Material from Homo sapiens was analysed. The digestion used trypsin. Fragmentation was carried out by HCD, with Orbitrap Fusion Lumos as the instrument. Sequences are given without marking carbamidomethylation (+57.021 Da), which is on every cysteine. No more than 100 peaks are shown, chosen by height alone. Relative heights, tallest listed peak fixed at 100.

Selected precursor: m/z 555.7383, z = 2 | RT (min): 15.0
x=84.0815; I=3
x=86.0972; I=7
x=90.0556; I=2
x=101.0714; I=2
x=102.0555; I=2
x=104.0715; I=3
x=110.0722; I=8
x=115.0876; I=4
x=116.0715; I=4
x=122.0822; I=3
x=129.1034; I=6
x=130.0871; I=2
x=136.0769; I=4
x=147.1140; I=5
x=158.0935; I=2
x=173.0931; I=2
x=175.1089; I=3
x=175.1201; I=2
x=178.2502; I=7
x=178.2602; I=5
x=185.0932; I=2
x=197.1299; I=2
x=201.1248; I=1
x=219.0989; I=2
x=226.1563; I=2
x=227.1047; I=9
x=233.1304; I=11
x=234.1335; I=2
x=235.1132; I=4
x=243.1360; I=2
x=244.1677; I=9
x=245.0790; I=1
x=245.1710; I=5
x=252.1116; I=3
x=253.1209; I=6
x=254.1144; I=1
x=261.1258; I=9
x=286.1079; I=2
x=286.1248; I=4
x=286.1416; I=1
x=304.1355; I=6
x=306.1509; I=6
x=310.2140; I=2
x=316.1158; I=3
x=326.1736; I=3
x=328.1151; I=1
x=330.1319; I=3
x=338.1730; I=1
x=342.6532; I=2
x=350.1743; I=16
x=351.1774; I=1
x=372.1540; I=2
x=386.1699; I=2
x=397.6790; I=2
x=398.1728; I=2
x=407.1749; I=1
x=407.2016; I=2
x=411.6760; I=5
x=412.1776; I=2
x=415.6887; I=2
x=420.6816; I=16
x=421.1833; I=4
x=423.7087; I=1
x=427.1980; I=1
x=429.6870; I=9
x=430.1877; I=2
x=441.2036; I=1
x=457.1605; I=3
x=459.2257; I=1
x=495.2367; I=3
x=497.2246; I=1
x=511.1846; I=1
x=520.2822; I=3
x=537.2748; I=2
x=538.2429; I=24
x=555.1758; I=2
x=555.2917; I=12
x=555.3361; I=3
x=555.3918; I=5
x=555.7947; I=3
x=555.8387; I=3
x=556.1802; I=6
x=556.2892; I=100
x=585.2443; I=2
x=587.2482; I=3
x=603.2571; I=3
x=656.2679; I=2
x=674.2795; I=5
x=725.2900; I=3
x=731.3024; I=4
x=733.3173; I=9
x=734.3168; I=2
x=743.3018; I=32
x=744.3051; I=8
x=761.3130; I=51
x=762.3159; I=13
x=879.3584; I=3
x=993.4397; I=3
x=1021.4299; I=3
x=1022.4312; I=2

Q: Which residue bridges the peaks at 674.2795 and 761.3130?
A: Gap of 87.0335 observed, consistent with residue mass 87.0320 for serine (S).

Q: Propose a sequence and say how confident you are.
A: ADRDESSPYA
Estimated confidence: 99%

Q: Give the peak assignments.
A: 90.0556 (y1); 102.0555 (immonium E); 136.0769 (immonium Y); 253.1209 (y2); 350.1743 (y3); 351.1774 (y3 M+1); 372.1540 (b7-H2O(2+)); 420.6816 (b8-H2O(2+)); 421.1833 (b8-H2O(2+) M+1); 429.6870 (b8(2+)); 430.1877 (b8(2+) M+1); 587.2482 (b5); 656.2679 (b6-H2O); 674.2795 (b6); 733.3173 (a7); 734.3168 (a7 M+1); 743.3018 (b7-H2O); 744.3051 (b7-H2O M+1); 761.3130 (b7); 762.3159 (b7 M+1); 993.4397 (a9); 1021.4299 (b9); 1022.4312 (b9 M+1)

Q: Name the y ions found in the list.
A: y1, y2 and y3.

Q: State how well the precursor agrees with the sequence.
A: The computed m/z is 555.7385; the error is therefore -0.4 ppm.